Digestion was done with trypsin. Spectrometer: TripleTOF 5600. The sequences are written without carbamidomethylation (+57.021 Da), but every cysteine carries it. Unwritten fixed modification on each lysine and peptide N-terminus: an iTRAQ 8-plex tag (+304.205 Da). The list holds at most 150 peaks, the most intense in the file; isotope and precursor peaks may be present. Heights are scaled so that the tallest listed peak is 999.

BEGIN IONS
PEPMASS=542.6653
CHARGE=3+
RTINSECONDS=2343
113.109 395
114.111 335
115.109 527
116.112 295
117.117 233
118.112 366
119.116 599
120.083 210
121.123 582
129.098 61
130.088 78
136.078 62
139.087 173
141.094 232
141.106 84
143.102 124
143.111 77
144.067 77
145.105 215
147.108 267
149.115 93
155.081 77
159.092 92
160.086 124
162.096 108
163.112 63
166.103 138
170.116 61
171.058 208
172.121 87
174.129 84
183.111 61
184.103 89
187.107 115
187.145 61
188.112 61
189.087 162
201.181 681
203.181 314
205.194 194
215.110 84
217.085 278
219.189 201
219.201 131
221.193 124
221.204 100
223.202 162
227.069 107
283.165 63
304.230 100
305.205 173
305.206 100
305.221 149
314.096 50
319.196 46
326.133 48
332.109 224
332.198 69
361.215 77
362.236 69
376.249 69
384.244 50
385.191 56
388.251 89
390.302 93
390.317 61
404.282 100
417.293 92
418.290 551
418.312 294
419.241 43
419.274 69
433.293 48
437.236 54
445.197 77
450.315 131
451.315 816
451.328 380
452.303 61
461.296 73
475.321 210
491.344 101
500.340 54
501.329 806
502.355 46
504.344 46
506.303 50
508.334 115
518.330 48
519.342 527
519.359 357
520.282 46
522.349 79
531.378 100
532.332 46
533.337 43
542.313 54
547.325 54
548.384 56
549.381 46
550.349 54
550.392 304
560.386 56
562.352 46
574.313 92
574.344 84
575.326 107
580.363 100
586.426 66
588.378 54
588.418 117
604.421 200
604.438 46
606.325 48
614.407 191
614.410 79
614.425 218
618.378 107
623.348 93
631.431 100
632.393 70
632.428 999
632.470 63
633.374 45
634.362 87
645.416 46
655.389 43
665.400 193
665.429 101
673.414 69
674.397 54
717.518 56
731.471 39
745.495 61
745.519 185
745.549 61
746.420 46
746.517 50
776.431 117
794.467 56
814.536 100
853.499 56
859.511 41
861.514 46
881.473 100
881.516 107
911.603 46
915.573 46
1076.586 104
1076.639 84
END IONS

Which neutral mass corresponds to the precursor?
That works out to 1624.974 Da: (m/z − 1.00728) × 3.

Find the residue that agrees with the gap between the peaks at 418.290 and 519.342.
The observed gap, 101.052, agrees with the residue mass of threonine (T), 101.048.

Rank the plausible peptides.
- LTLISEDVK [99%]

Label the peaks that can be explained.
451.315 y1; 550.392 y2; 665.400 y3; 794.467 y4; 881.473 y5; 418.290 b1; 519.342 b2; 632.428 b3; 745.519 b4; 1076.586 b7; 776.431 y4-H2O; 501.329 b2-H2O; 614.425 b3-H2O; 814.536 b5-H2O; 390.302 a1; 491.344 a2; 604.438 a3; 717.518 a4; 314.096 internal SED-H2O; 332.109 internal SED; 113.109 reporter ion; 114.111 reporter ion; 115.109 reporter ion; 116.112 reporter ion; 117.117 reporter ion; 118.112 reporter ion; 119.116 reporter ion; 121.123 reporter ion; 746.517 b4 isotope